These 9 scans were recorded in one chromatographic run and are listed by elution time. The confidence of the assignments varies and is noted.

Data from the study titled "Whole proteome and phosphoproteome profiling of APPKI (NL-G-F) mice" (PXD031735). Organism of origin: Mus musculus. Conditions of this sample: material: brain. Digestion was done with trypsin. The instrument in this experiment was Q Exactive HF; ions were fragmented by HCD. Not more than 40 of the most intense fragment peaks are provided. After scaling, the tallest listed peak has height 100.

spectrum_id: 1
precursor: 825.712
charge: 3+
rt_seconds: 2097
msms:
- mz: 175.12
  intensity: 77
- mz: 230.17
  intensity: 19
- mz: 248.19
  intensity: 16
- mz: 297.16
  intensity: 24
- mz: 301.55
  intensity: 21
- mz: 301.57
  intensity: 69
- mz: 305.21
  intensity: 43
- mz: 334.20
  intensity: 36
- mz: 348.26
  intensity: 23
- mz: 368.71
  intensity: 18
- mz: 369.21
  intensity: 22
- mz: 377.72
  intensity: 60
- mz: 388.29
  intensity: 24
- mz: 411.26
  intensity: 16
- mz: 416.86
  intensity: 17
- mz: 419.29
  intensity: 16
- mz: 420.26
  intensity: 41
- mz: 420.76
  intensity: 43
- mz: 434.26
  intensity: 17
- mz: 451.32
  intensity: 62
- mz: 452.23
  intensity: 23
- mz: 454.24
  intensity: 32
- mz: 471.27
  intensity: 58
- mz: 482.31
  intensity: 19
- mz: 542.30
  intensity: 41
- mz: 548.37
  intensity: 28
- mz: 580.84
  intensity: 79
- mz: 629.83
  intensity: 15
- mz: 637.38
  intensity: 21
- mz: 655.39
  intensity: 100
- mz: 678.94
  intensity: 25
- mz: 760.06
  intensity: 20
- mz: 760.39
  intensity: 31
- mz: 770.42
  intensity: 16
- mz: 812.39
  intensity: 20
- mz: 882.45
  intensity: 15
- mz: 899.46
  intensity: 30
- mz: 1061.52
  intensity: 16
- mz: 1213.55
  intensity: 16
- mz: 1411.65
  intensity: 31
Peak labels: 655.39 y6+; 175.12 y1+; 377.72 b4-H3PO4++; 471.27 y4+; 305.21 whole tag; 542.30 y5+; 334.20 b3-H3PO4++; 454.24 y4-NH3+; 899.46 y8+; 297.16 int PAQ; 434.26 b5-H3PO4++; 770.42 y7+
Possible sequences: {"(tmtpro)-RHS(ph)SLPTES(ph)DEDIAPAQR via the M+2 peak": "65%", "(tmtpro)-RHS(ph)SLPT(ph)ESDEDIAPAQR via the M+2 peak": "25%", "(tmtpro)-RHSS(ph)LPTES(ph)DEDIAPAQR via the M+2 peak": "5%"}
Same sequence; the site is what is uncertain.
Protein match: AP-3 complex subunit delta-1 (Ap3d1, O54774)

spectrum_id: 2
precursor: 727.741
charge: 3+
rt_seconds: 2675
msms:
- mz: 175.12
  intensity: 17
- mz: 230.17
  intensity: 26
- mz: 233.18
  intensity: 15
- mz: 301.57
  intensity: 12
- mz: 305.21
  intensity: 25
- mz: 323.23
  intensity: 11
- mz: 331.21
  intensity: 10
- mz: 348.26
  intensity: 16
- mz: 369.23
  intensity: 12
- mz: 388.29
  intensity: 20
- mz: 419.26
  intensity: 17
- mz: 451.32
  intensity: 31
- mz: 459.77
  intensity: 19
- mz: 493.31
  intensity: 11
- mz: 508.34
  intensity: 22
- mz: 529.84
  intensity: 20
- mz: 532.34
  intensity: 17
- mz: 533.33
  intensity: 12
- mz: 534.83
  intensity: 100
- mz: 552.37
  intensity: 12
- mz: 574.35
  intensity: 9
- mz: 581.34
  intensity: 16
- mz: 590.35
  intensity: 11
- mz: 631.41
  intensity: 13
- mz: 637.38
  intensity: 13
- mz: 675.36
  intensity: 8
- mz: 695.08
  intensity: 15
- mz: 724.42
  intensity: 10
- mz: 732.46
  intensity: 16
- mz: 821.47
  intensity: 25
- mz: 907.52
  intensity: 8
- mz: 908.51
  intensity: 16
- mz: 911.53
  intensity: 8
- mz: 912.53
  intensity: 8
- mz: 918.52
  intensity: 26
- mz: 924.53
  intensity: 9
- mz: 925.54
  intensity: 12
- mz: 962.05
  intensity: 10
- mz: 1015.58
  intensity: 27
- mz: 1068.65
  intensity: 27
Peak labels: 534.83 b7-H3PO4++; 451.32 y1+; 1068.65 b7-H3PO4+; 305.21 whole tag; 508.34 y2+; 532.34 b2+; 419.26 b1+; 732.46 b4+; 631.41 b3+; 493.31 b6++
Possible sequences: {"(tmtpro)-NIVTPRT(ph)PPPSQGK(tmtpro) via the M+1 peak": "85%", "another sequence or form": "15%"}
PTMs: a TMTpro tag on the N-terminus, phosphorylation on T7 and a TMTpro tag on K14
Share of listed intensity explained: 39%
Bond coverage: 7 of 13
Protein match: Myelin basic protein (Mbp, P04370)

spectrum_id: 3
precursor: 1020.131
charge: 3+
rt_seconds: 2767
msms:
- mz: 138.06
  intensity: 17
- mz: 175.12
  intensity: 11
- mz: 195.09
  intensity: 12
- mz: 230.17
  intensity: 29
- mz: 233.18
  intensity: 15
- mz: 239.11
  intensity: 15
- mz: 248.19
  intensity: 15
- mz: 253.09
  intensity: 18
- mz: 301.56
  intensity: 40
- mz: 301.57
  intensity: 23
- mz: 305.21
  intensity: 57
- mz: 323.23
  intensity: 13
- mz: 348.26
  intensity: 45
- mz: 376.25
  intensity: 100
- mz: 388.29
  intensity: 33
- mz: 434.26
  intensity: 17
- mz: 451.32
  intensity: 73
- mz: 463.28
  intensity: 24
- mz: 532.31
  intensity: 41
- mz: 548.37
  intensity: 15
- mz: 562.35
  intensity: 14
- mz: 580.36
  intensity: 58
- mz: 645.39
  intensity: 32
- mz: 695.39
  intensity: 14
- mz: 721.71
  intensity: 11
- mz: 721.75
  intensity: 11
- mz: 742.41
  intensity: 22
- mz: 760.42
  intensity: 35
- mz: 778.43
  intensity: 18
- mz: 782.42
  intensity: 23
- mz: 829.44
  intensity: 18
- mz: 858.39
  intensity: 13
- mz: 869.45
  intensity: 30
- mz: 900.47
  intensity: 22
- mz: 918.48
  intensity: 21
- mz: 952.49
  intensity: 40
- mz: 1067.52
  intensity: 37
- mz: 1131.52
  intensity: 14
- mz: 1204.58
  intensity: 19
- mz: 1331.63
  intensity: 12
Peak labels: 376.25 b1+; 451.32 y1+; 580.36 y2+; 305.21 whole tag; 348.26 a1+; 532.31 b3-H3PO4+; 952.49 y6-CH4SO+; 1067.52 y7-CH4SO+; 760.42 b5-H3PO4+; 645.39 b4-H3PO4+; 869.45 y5+; 463.28 b2+; 782.42 y4+; 918.48 b7-H3PO4+; 1204.58 y8-CH4SO+; 253.09 int HD; 239.11 int TH; 695.39 y3+; 1131.52 y7+; 562.35 y2-H2O+; 858.39 b5+
Possible sequences: {"(tmtpro)-ASS(ph)IDSASNTELQTHDM(ox)SSDEK(tmtpro) via the M+1 peak": "95%"}
PTMs: a TMTpro tag on the N-terminus, phosphorylation on S3, oxidation on M17 and a TMTpro tag on K22
Share of listed intensity explained: 67%
Bond coverage: 9 of 21
Protein match: Lipopolysaccharide-responsive and beige-like anchor protein (Lrba, Q9ESE1)

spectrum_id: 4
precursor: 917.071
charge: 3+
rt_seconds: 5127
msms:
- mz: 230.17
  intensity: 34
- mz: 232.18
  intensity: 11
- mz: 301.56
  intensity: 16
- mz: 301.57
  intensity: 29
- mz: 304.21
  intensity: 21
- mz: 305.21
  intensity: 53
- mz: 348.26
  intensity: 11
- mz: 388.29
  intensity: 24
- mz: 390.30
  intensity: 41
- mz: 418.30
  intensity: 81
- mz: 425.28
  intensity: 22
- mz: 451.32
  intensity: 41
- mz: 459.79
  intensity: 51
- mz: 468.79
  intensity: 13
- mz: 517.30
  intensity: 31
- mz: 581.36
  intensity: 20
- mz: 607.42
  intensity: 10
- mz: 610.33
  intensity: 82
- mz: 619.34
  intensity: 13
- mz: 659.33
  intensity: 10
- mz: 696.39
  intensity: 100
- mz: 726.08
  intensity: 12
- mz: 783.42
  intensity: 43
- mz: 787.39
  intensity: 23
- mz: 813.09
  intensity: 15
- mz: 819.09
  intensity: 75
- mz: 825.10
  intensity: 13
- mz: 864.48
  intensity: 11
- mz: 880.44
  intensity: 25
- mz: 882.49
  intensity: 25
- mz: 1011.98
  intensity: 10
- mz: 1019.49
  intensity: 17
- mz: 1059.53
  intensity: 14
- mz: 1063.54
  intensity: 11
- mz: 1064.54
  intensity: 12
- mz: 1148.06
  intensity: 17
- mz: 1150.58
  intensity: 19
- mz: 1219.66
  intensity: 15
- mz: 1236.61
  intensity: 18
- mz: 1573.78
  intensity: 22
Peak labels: 696.39 b3+; 610.33 y8-H3PO4++; 418.30 b1+; 305.21 whole tag; 459.79 y5-H3PO4++; 783.42 b4+; 451.32 y1+; 390.30 a1+; 517.30 y6-H3PO4++; 882.49 b5+; 425.28 y4++; 304.21 y2++; 581.36 b2+; 1219.66 y8-H3PO4+; 864.48 b5-H2O+; 607.42 y2+; 659.33 y8++
Possible sequences: {"(tmtpro)-LYDSVS(ph)S(ph)TDGEDS(ph)LERK(tmtpro)": "50%", "(tmtpro)-LYDSVSS(ph)T(ph)DGEDS(ph)LERK(tmtpro)": "30%", "(tmtpro)-LYDSVS(ph)ST(ph)DGEDS(ph)LERK(tmtpro)": "15%"}
Same sequence; the site is what is uncertain.
Protein match: Neurabin-1 (Ppp1r9a, H3BJD6)

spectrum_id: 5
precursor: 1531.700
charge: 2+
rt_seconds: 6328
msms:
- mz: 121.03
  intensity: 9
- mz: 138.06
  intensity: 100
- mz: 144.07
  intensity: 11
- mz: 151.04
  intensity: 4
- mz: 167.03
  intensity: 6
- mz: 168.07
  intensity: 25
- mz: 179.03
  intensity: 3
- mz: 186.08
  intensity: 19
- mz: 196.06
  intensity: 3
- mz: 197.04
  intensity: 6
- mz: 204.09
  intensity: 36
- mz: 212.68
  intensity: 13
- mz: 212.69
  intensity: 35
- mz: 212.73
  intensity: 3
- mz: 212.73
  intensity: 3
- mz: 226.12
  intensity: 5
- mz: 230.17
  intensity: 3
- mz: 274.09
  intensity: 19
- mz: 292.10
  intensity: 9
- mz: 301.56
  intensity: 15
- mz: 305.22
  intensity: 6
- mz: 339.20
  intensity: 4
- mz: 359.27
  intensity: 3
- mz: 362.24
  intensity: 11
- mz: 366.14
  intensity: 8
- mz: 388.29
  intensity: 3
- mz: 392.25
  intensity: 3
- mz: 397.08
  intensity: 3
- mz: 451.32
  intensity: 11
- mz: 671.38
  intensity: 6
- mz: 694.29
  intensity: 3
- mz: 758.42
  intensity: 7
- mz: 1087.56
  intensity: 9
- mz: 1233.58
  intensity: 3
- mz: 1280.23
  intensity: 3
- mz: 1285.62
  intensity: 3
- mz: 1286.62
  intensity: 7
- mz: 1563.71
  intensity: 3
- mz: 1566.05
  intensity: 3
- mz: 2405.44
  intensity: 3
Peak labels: 362.24 b1+; 1087.56 y10+; 1286.62 y12-H3PO4+ isotope; 758.42 y7+; 671.38 y6+; 305.22 whole tag; 1285.62 y12-H3PO4+
Possible sequences: {"(tmtpro)-GPPEGSETMPYIDES(ph)PTMSPQLSAR via the M+1 peak": "35%", "(tmtpro)-GPPEGS(ph)ETMPYIDESPTMSPQLSAR via the M+1 peak": "10%", "(tmtpro)-GPPEGSET(ph)MPYIDESPTMSPQLSAR via the M+1 peak": "5%", "(tmtpro)-GPPEGSETMPY(ph)IDESPTMSPQLSAR via the M+1 peak": "5%", "another sequence or form": "45%"}
Same sequence; the site is what is uncertain.

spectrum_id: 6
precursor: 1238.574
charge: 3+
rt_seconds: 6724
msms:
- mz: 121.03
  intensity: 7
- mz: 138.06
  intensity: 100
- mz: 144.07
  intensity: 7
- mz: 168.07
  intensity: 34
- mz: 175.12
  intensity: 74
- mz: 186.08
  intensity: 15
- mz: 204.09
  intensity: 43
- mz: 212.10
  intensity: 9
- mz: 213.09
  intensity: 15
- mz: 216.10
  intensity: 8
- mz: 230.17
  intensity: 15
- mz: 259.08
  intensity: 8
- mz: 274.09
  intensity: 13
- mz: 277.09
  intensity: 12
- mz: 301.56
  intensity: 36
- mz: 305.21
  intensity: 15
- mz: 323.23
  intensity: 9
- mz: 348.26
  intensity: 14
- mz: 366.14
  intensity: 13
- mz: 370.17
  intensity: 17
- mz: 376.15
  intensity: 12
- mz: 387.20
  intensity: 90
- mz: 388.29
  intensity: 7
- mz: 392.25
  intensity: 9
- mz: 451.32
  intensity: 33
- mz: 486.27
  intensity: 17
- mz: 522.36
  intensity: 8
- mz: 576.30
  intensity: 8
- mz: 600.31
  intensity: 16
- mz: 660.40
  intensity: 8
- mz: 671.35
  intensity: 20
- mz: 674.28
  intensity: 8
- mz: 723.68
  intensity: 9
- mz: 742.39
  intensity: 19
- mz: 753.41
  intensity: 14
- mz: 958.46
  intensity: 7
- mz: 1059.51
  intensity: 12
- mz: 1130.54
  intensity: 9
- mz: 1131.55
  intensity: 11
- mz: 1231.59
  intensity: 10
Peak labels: 387.20 y3+; 175.12 y1+; 671.35 y6+; 742.39 y7+; 486.27 y4+; 370.17 y3-NH3+; 600.31 y5+; 305.21 whole tag; 376.15 int M(ox)EV; 1059.51 y10+; 1131.55 y11+ isotope; 1231.59 y12+; 392.25 b1+; 1130.54 y11+; 576.30 b3-H3PO4+; 674.28 b3+; 958.46 y9+
Possible sequences: {"(tmtpro)-SS(ph)DASSESVQTVSQM(ox)EVQSLTATSEAANVPDR via the M+2 peak": "65%", "(tmtpro)-SSDASS(ph)ESVQTVSQM(ox)EVQSLTATSEAANVPDR via the M+2 peak": "5%", "(tmtpro)-SSDAS(ph)SESVQTVSQM(ox)EVQSLTATSEAANVPDR via the M+2 peak": "5%", "another sequence or form": "25%"}
Same sequence; the site is what is uncertain.

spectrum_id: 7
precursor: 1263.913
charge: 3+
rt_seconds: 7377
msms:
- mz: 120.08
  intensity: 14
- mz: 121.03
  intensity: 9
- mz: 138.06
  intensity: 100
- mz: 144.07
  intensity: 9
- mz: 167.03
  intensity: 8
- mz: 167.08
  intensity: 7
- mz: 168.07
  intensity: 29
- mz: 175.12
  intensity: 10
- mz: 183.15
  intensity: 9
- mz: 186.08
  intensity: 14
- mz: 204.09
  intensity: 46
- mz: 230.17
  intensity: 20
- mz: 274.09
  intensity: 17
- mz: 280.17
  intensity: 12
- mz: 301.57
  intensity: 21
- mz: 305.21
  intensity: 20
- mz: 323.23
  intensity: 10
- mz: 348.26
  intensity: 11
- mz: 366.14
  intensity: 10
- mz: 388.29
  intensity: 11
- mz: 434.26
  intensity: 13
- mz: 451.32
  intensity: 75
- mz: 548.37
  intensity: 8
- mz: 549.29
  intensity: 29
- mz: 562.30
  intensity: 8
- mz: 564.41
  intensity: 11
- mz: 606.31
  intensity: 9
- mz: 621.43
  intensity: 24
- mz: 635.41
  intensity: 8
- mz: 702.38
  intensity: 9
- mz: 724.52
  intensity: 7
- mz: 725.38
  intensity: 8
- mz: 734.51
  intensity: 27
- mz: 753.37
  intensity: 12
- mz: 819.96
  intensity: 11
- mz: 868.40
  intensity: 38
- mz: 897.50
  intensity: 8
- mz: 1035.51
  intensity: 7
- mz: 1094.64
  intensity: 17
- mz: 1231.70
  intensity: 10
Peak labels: 451.32 y1+; 868.40 b5+; 549.29 b2+; 734.51 y4+; 621.43 y3+; 305.21 whole tag; 1094.64 y8+; 120.08 F immonium; 434.26 b1+; 753.37 b4+; 819.96 y13-H3PO4++; 564.41 y2+; 1231.70 y9+; 606.31 b3+; 725.38 a4+
Possible sequences: {"(tmtpro)-EDGFDFS(ph)NEADSSIPGS(ph)PIQHGSTDLGIK(tmtpro) via the M+1 peak": "50%", "(tmtpro)-EDGFDFSNEADS(ph)SIPGS(ph)PIQHGSTDLGIK(tmtpro) via the M+1 peak": "15%", "(tmtpro)-EDGFDFSNEADSS(ph)IPGS(ph)PIQHGSTDLGIK(tmtpro) via the M+1 peak": "15%", "another sequence or form": "20%"}
Same sequence; the site is what is uncertain.
Protein match: Isoform 2 of Hyccin 2 (Hycc2, Q8C729-2)

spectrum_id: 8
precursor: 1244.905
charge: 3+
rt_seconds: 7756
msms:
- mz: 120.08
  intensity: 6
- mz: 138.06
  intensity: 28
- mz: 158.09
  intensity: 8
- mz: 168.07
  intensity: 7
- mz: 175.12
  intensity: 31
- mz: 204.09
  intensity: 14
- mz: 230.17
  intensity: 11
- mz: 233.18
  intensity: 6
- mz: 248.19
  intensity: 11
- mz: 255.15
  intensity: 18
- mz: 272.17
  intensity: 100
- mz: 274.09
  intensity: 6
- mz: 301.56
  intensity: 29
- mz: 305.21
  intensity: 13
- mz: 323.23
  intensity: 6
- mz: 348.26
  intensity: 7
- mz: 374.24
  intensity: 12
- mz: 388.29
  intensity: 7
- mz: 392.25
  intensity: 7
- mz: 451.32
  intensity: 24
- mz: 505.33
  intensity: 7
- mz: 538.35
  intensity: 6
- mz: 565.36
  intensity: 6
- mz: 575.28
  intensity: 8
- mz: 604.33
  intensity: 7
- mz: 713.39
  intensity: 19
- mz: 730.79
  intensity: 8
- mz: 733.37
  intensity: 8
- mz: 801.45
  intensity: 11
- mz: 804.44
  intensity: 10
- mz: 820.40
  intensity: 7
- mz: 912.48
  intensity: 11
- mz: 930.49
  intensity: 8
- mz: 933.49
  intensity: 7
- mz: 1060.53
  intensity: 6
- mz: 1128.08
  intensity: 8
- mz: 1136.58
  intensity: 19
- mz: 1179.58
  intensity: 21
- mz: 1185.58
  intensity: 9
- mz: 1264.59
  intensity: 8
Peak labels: 272.17 y2+; 175.12 y1+; 713.39 y12++; 1136.58 y20-H3PO4++; 255.15 y2-NH3+; 305.21 whole tag; 801.45 y7+; 912.48 y8-H2O+; 804.44 y14-H3PO4++; 158.09 y1-NH3+; 733.37 b4-H3PO4+; 1264.59 b9-H3PO4+; 930.49 y8+; 575.28 y5+; 604.33 b3-H3PO4+; 820.40 b5-H3PO4+; 933.49 b6-H3PO4+; 392.25 b1+; 120.08 F immonium
Possible sequences: {"(tmtpro)-ST(ph)EESLSEDAFTESELS(ph)PIREELLSSEPR via the M+1 peak": "50%", "(tmtpro)-S(ph)TEESLSEDAFTESELS(ph)PIREELLSSEPR via the M+1 peak": "30%", "(tmtpro)-STEES(ph)LSEDAFTESELS(ph)PIREELLSSEPR via the M+1 peak": "5%", "another sequence or form": "15%"}
Same sequence; the site is what is uncertain.
Protein match: Oxidation resistance protein 1 (Oxr1, Q4KMM3)

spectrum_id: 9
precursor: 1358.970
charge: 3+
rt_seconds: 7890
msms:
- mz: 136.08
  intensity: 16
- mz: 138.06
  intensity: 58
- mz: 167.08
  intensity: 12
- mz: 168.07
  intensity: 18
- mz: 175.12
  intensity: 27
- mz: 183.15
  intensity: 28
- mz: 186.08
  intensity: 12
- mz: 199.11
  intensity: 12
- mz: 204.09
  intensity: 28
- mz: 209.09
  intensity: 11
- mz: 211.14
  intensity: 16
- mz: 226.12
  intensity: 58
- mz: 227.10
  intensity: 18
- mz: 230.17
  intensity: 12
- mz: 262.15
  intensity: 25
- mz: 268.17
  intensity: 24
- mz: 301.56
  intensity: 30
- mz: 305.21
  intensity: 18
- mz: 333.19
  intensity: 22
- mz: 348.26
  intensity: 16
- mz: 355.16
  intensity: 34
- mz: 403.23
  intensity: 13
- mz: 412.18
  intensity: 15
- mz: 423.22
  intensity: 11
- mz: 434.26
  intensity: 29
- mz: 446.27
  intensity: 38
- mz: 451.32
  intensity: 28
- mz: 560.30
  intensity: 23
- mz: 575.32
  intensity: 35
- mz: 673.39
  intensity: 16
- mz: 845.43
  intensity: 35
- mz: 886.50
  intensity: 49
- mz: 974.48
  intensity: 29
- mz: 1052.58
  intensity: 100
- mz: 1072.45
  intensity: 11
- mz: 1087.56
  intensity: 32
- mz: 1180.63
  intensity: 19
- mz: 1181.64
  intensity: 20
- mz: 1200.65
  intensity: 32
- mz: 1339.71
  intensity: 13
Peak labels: 1052.58 y10-H3PO4+; 226.12 int PQ; 886.50 y8+; 446.27 y4+; 845.43 b6-H3PO4+; 575.32 y5+; 355.16 int EPQ; 1087.56 b8-H3PO4+; 1200.65 b9-H3PO4+; 434.26 b1+; 974.48 b7-H3PO4+; 183.15 int LP-CO; 175.12 y1+; 262.15 y2+; 268.17 int PLG; 560.30 b3-H3PO4+; 333.19 y3+; 1181.64 y12-H3PO4+ isotope; 1180.63 y12-H3PO4+; 305.21 whole tag; 227.10 int EP; 673.39 b4-H3PO4+; 136.08 Y immonium; 211.14 int LP; 412.18 int PQEG; 199.11 int PT; 209.09 int EP-H2O; 1072.45 b7+
Possible sequences: {"(tmtpro)-EGS(ph)LGDELLPLGYAEPEPQEGASAGAPS(ph)PTLELASR via the M+2 peak": "90%"}
PTMs: a TMTpro tag on the N-terminus, phosphorylation on S3 and phosphorylation on S28
Share of listed intensity explained: 76%
Bond coverage: 8 of 35
Protein match: BTB/POZ domain-containing protein KCTD12 (Kctd12, Q6WVG3)